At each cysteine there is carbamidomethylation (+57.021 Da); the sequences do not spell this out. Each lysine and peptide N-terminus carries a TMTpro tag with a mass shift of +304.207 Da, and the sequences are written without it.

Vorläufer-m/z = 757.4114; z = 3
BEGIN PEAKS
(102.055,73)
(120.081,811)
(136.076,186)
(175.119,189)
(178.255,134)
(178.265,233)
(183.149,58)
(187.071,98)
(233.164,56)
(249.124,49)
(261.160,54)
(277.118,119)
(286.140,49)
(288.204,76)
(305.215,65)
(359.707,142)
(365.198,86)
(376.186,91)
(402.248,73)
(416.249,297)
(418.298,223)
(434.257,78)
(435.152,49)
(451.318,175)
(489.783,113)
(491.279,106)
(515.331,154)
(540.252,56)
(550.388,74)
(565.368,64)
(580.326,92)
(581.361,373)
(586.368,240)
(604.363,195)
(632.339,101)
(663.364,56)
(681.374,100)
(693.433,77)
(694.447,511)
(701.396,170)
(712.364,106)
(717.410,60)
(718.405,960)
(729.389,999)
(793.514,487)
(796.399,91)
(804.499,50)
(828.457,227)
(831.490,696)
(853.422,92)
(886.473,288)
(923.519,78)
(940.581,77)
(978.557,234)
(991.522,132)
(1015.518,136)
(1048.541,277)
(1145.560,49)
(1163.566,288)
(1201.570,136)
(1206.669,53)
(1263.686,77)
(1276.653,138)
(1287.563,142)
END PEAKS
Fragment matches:
mz,ion
175.119,y1
288.204,y2
515.331,y5
586.368,y6
701.396,y7
886.473,y9
1015.518,y10
1201.570,y12
418.298,b1
581.361,b2
694.447,b3
793.514,b4
940.581,b5
376.186,internal-VFE
102.055,imm(E)
120.081,imm(F)
136.076,imm(Y)
305.215,whole tag
Potential peptides: {"LYIVFEGEEGQDAGGLLR": 0.90}
Share of listed intensity explained: 36%; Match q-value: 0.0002; Protein's organism: Mus musculus; Precursor neutral mass: 2269.212 Da

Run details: Sampled organism(s): Mus musculus. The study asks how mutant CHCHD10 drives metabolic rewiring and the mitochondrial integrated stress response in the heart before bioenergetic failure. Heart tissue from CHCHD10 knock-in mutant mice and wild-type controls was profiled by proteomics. Proteins were subjected to digestion with trypsin. Which instrument and fragmentation? Orbitrap Fusion Lumos and HCD.